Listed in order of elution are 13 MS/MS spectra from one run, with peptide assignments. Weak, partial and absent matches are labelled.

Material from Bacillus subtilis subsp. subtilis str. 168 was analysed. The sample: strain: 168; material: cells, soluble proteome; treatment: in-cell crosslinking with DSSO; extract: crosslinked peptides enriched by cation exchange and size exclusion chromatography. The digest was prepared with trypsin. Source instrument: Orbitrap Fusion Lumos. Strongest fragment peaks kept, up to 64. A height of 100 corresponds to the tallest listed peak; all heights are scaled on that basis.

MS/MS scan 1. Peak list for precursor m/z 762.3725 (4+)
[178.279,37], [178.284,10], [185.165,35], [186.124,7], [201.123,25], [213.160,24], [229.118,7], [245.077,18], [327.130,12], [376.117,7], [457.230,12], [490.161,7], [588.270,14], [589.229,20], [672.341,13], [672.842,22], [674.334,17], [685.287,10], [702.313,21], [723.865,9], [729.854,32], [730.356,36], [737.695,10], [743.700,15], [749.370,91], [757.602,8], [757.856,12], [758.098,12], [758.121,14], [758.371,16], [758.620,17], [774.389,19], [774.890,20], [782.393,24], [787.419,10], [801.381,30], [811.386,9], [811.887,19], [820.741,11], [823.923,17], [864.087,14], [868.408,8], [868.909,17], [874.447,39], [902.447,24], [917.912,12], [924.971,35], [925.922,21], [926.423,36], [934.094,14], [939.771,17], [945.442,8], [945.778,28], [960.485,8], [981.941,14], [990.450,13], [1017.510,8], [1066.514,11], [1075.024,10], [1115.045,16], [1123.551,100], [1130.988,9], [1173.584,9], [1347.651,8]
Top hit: VLDEMNVPDNATTVTVTNKEEHEYLGK
Confidence in the match: near certain
Other candidates: none found
Elemental formula: C130H208N34O48S
Calculated monoisotopic mass: 3045.4601 Da
Observed mass: 3045.461 Da
Residues whose order the peaks leave open: V1-L2, D3-E4, T17-K27
Explained peaks:
mz,ion
185.165,a2
186.124,y2-H2O
201.123,TV internal
213.160,b2
229.118,LD internal
245.077,DE internal
327.130,PDN internal
376.117,DEM internal
457.230,b4
490.161,DEMN internal
588.270,b5
674.334,y11²⁺
685.287,b6-NH3
702.313,b6
723.865,y12²⁺
749.370,y20³⁺
758.121,p-NH3⁴⁺
758.371,p-NH3⁴⁺+i
758.620,p-NH3⁴⁺+2i
774.389,y13²⁺
774.890,y13²⁺+i
782.393,y21³⁺
801.381,b7
823.923,y14²⁺
864.087,y23³⁺
874.447,y15²⁺
924.971,y16²⁺
945.442,y25³⁺
960.485,y17²⁺
1017.510,y18²⁺
1066.514,y19-NH3²⁺
1075.024,y19²⁺
1115.045,y20-NH3²⁺
1123.551,y20²⁺
1347.651,y11

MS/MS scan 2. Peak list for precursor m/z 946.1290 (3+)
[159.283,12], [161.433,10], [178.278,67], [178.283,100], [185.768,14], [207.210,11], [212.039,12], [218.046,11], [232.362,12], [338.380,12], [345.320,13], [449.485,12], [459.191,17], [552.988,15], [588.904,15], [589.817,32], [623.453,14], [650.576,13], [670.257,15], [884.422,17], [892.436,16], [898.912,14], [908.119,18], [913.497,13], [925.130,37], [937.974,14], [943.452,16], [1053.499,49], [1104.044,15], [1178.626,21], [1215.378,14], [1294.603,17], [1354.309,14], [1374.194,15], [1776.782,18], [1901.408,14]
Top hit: DYRVDYIQPVDM(+15.99)FPQTAHVEAVAR
Confidence in the match: toss-up
Other candidates: none found
Observed mass: 2835.365 Da
Explained peaks:
mz,ion
589.817,y11²⁺
892.436,y16²⁺
1053.499,b8
1178.626,y11

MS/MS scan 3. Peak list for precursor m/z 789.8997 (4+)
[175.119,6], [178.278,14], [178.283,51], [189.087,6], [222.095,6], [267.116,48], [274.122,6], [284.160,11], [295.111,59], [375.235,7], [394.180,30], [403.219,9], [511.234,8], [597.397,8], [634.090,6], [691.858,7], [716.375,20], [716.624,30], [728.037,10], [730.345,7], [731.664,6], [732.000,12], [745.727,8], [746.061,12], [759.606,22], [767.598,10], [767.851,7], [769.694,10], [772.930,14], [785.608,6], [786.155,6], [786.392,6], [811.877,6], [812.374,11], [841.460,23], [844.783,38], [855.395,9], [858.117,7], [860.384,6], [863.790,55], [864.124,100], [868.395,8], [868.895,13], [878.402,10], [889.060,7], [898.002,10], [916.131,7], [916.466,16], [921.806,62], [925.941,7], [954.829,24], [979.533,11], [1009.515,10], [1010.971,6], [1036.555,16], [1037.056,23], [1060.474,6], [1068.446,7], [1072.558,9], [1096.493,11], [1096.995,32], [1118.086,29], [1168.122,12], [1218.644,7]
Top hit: MYVC[+71.0371]GPTVYNYIHIGNARPAIVYDTVR
Confidence in the match: very likely
Other candidates: none found
Observed mass: 3155.570 Da
Explained peaks:
mz,ion
175.119,y1
267.116,a2
274.122,VC[+71.0371] internal
295.111,b2
375.235,y3
394.180,b3
716.375,y25⁴⁺
716.624,y25⁴⁺+i
745.727,y19³⁺
746.061,y19³⁺+i
772.930,y14²⁺
841.460,y15²⁺
844.783,y22³⁺
863.790,y23³⁺
864.124,y23³⁺+i
898.002,y16²⁺
921.806,y24³⁺
954.829,y25³⁺
979.533,y17²⁺
1036.555,y18²⁺
1037.056,y18²⁺+i
1118.086,y19²⁺

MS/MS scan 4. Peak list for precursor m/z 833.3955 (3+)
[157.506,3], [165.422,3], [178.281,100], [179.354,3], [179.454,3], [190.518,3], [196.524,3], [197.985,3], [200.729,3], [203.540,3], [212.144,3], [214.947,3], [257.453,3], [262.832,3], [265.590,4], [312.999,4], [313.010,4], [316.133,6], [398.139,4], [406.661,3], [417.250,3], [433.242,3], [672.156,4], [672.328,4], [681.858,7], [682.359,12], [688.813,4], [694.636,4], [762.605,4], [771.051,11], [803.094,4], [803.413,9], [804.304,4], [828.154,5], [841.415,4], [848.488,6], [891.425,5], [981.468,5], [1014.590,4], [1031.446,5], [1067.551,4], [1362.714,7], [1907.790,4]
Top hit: IHQYAMM[+15.9949]C[+71.0371]APAM[+15.9949]AQFAALEGLK
Confidence in the match: long shot
Other candidates: IHQYAM[+15.9949]MC[+71.0371]APAM[+15.9949]AQFAALEGLK (long shot)
Observed mass: 2497.165 Da
Explained peaks for the leading candidate:
mz,ion
681.858,y13²⁺
682.359,y13²⁺+i
848.488,y8
1362.714,y13

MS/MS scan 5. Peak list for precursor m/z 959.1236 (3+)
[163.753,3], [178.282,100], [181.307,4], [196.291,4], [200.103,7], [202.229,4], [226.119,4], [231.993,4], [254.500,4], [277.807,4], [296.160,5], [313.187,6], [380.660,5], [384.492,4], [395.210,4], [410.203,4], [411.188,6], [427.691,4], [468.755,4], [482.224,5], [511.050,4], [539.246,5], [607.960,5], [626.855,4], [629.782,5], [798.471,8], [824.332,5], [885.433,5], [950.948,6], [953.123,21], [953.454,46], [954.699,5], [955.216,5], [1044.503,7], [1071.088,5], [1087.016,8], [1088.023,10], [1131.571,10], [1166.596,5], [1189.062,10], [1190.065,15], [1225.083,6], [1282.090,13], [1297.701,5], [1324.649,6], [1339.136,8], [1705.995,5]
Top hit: QAIDAGFSSVMIDGSHQPIDENIAMTK
Confidence in the match: toss-up
Other candidates: none found
Observed mass: 2874.349 Da
Explained peaks:
mz,ion
200.103,b2
296.160,b3-NH3
313.187,b3
410.203,b4-H2O
411.188,b4-NH3
482.224,b5-NH3
539.246,b6-NH3
953.123,p-H2O³⁺
953.454,p-NH3³⁺
1087.016,y20²⁺
1131.571,y10
1189.062,y22²⁺
1282.090,y24²⁺

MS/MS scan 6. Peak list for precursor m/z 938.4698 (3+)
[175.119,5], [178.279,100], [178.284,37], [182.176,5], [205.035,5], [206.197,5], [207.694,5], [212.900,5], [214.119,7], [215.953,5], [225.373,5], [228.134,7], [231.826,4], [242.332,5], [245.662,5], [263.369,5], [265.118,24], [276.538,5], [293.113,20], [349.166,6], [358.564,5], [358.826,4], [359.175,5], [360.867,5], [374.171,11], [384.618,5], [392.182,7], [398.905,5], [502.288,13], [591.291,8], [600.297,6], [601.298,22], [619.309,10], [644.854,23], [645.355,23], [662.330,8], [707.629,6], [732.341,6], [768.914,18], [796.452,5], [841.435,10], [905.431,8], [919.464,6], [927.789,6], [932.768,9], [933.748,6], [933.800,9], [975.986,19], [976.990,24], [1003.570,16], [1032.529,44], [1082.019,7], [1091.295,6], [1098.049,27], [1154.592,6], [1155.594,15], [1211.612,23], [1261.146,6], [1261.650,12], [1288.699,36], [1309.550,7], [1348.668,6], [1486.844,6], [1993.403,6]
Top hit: EYVNLMINQEYQPSTPTFLNAGRK
Confidence in the match: very likely
Other candidates: none found
Elemental formula: C125H193N33O39S
Calculated monoisotopic mass: 2812.3854 Da
Observed mass: 2812.388 Da
Residues whose order the peaks leave open: E1-Y2, N8-Q12, P13-T15, P16-K24
Explained peaks:
mz,ion
214.119,VN internal
228.134,NL internal
265.118,a2
293.113,b2
359.175,NLM internal
374.171,b3-H2O
392.182,b3
502.288,y9²⁺
601.298,b5-H2O
619.309,b5
644.854,y12²⁺
645.355,y12²⁺+i
732.341,b6-H2O
975.986,y17²⁺
1003.570,y9
1032.529,y18²⁺
1098.049,y19²⁺
1154.592,y20²⁺
1211.612,y21²⁺
1261.146,y22²⁺
1261.650,y22²⁺+i
1288.699,y12

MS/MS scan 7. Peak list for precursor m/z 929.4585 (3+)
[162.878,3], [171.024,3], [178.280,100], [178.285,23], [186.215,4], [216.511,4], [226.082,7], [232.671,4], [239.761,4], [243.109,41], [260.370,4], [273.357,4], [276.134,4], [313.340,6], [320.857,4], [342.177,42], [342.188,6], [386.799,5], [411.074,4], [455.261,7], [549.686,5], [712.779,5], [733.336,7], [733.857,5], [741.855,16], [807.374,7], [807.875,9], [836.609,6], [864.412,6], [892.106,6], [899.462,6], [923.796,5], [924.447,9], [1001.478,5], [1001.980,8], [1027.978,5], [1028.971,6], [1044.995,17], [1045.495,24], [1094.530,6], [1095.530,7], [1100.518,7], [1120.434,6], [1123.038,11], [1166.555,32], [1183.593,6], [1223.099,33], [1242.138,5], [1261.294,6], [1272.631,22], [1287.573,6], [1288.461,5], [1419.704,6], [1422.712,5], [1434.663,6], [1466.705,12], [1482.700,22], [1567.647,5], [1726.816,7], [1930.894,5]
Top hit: NQVLSGVSFQLMPGEVHALM(+15.99)GENGAGK
Confidence in the match: very likely
Other candidates: none found
Elemental formula: C119H192N34O39S2
Calculated monoisotopic mass: 2785.3527 Da
Observed mass: 2785.354 Da
Residues whose order the peaks leave open: N1-Q2, F9-Q10, P13-V16, H17-K27
Explained peaks:
mz,ion
226.082,b2-NH3
243.109,b2
276.134,FQ internal
342.177,b3
455.261,b4
733.336,y15-NH3²⁺
741.855,y15²⁺
807.374,y16²⁺
807.875,y16²⁺+i
899.462,y10-CH4SO
1001.478,y19²⁺
1001.980,y19²⁺+i
1044.995,y20²⁺
1045.495,y20²⁺+i
1094.530,y21²⁺
1100.518,y11
1123.038,y22²⁺
1166.555,y23²⁺
1223.099,y24²⁺
1272.631,y25²⁺
1482.700,y15
1726.816,y17

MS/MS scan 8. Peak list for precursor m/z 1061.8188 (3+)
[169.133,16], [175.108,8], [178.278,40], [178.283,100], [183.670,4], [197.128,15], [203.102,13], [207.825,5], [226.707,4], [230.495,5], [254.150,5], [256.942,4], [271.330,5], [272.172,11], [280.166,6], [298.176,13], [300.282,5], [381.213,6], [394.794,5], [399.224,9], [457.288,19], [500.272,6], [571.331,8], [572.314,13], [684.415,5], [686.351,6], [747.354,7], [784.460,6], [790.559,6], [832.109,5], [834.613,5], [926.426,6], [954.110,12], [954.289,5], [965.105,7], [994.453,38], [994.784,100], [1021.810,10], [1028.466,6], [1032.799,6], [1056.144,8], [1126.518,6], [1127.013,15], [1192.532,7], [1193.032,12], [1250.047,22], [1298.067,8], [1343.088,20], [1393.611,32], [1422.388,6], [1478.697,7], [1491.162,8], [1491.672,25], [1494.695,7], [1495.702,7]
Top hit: TTPVTWDMNC[+71.0371]LEEVC[+71.0371]GAC[+71.0371]SM[+15.9949]VINGKPR
Confidence in the match: very likely
Other candidates: none found
Observed mass: 3182.435 Da
Explained peaks:
mz,ion
175.108,a2
203.102,b2
272.172,y2
381.213,b4-H2O
399.224,b4
457.288,y4
500.272,b5
571.331,y5
684.415,y6
686.351,b6
747.354,y13²⁺
994.453,y25³⁺
994.784,y25³⁺+i
1056.144,p-NH3³⁺
1126.518,y19²⁺
1127.013,y19²⁺+i

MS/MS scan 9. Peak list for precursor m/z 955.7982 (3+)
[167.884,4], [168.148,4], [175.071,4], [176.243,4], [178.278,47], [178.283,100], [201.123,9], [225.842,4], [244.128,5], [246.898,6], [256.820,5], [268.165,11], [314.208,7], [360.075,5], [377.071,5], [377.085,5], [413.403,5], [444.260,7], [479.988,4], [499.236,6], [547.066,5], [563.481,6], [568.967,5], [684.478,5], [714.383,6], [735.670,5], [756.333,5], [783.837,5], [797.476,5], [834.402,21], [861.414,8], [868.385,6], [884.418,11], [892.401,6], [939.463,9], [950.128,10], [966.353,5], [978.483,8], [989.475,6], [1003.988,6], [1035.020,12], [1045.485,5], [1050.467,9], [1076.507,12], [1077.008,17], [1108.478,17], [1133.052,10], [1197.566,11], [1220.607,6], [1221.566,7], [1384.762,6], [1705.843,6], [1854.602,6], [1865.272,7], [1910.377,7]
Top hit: LTAWELM(+15.99)QGGIDVTLITDSM(+15.99)AAHTMK
Confidence in the match: toss-up
Other candidates: LTAWELM(+15.99)QGGIDVTLITDSMAAHTM(+15.99)K (toss-up)
Observed mass: 2864.373 Da
Explained peaks for the leading candidate:
mz,ion
268.165,b3-H2O
314.208,VTL internal
499.236,y4-NH3
714.383,b6
861.414,b7
884.418,y24³⁺
892.401,y8
950.128,p-NH3³⁺
989.475,b8
1076.507,y20²⁺
1077.008,y20²⁺+i
1108.478,y10
1133.052,y21²⁺
1197.566,y22²⁺
1221.566,y11

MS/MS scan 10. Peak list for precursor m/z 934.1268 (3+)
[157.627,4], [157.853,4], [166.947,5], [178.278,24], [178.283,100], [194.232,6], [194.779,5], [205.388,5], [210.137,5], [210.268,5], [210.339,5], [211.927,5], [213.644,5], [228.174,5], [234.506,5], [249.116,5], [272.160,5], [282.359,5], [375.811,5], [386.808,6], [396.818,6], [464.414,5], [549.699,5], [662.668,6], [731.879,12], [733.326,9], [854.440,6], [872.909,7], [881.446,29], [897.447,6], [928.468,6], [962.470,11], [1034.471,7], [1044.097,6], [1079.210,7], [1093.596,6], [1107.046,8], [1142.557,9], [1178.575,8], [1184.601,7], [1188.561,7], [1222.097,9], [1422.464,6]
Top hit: TSVASAAQM(+15.99)MVWEGIEVLPVTDGHQK
Confidence in the match: long shot
Other candidates: TSVASAAQMM(+15.99)VWEGIEVLPVTDGHQK (long shot)
Observed mass: 2799.359 Da
Explained peaks for the leading candidate:
mz,ion
854.440,y15²⁺
881.446,y8
1093.596,y10
1107.046,y19²⁺
1142.557,y20²⁺

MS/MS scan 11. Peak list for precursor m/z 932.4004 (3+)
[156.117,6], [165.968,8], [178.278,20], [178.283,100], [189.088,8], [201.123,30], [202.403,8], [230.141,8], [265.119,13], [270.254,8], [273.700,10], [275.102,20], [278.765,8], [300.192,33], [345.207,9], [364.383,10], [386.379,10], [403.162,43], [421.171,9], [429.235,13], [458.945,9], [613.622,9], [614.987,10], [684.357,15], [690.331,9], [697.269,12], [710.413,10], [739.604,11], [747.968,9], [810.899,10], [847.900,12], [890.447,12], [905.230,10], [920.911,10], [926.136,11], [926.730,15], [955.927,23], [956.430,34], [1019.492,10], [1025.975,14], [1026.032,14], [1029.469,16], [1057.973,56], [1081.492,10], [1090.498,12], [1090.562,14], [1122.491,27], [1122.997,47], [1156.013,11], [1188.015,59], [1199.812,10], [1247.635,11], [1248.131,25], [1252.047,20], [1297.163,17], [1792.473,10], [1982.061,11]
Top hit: EYQMEGFAM(+15.99)FEHM(+15.99)IESIEDEVAK
Confidence in the match: very likely
Other candidates: none found
Elemental formula: C121H179N27O43S3
Calculated monoisotopic mass: 2794.1812 Da
Observed mass: 2794.179 Da
Residues whose order the peaks leave open: E1-Y2, A8-I14, S16-I17, E18-K23
Explained peaks:
mz,ion
201.123,y2-NH3
265.119,a2
275.102,b2-H2O
300.192,y3-NH3
403.162,b3-H2O
421.171,b3
429.235,y4-NH3
690.331,y6
890.447,y8
926.730,p-NH3³⁺
955.927,y16²⁺
956.430,y16²⁺+i
1019.492,y9
1025.975,y18-CH4SO²⁺
1029.469,y17²⁺
1057.973,y18²⁺
1090.498,y19-CH4SO²⁺
1122.491,y19²⁺
1122.997,y19²⁺+i
1156.013,y20-CH4SO²⁺
1188.015,y20²⁺
1252.047,y21²⁺

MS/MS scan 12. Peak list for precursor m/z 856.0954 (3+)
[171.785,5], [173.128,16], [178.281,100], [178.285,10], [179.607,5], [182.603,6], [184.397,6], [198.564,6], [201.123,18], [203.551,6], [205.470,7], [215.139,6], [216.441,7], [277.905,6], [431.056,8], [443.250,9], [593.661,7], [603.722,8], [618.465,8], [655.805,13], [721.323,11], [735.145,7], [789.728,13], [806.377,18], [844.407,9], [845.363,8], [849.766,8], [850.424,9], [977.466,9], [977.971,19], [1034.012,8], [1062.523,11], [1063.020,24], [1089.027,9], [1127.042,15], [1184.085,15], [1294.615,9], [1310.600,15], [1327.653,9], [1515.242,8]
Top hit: SIIEGIMLDVM(+15.99)FELPSRDDIEK
Confidence in the match: long shot
Other candidates: SIIEGIM(+15.99)LDVMFELPSRDDIEK (long shot)
Observed mass: 2565.264 Da
Explained peaks for the leading candidate:
mz,ion
173.128,a2
201.123,b2
443.250,b4
850.424,p-NH3³⁺
977.466,y16²⁺
977.971,y16²⁺+i
1034.012,y17²⁺
1062.523,y18²⁺
1063.020,y18²⁺+i
1127.042,y19²⁺

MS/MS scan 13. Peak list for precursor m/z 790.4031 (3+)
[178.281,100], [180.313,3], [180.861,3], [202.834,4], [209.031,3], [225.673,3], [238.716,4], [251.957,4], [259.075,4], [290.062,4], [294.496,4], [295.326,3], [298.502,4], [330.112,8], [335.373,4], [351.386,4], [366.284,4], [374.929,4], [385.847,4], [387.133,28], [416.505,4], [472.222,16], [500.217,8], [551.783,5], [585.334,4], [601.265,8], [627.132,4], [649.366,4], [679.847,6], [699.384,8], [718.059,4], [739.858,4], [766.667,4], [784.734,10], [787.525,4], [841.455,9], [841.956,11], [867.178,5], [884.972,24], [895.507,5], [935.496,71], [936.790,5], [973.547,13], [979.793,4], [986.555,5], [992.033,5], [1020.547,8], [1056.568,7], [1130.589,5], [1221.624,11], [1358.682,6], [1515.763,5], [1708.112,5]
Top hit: (-17.03)-QM(+15.99)AGITSPLLHPNDFDFVVIR
Confidence in the match: very likely
Other candidates: none found
Elemental formula: C108H165N27O31S
Calculated monoisotopic mass: 2368.1886 Da
Observed mass: 2368.187 Da
Residues whose order the peaks leave open: Q1-M2, P8-L10, P12-D14, F15-R21
Explained peaks:
mz,ion
259.075,b2
330.112,b3
387.133,b4
472.222,a5
500.217,b5
601.265,b6
679.847,y11²⁺
784.734,p-NH3³⁺
841.455,y14²⁺
841.956,y14²⁺+i
884.972,y15²⁺
895.507,y7
935.496,y16²⁺
992.033,y17²⁺
1020.547,y18²⁺
1221.624,y10
1358.682,y11